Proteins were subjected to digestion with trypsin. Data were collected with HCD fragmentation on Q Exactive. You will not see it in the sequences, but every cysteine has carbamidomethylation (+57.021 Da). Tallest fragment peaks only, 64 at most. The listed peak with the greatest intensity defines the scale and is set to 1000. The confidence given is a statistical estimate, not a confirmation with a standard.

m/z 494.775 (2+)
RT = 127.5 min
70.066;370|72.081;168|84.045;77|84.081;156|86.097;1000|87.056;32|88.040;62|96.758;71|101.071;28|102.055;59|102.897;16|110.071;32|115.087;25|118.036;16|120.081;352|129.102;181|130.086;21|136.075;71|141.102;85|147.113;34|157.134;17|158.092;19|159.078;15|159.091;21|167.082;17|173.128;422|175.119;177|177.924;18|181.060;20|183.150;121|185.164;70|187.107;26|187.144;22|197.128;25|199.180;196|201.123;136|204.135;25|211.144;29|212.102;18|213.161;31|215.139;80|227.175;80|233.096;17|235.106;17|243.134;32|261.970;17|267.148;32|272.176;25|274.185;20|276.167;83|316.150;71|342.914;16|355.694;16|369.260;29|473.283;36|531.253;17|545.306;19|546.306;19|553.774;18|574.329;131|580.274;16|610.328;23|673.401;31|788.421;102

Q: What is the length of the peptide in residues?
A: Peptide length = 9 residues.

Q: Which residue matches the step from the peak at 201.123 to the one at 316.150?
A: The gap comes to 115.027. The residue that fits is aspartate (D), residue mass 115.027.

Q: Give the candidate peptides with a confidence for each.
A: SLDVTANIR [98%]

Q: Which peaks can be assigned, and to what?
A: 175.119 is y_1, 473.283 is y_4, 574.329 is y_5, 673.401 is y_6, 788.421 is y_7, 201.123 is b_2, 316.150 is b_3, 158.092 is y_1-NH3, 173.128 is a_2, 72.081 is imm. V, 86.097 is imm. L/I, 87.056 is imm. N, 88.040 is imm. D

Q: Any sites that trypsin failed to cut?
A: The peptide contains none.

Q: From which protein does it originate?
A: Spermatogenesis-associated protein 6 N-terminal domain-containing protein (TRIADDRAFT_59323, B3S4S0, Trichoplax adhaerens), residues 5 to 13.

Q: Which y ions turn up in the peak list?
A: y1, y4, y5, y6 and y7.

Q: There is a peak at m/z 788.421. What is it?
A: The ion at m/z 788.421 is y_7, corresponding to the last 7 residues (DVTANIR), charge 1+.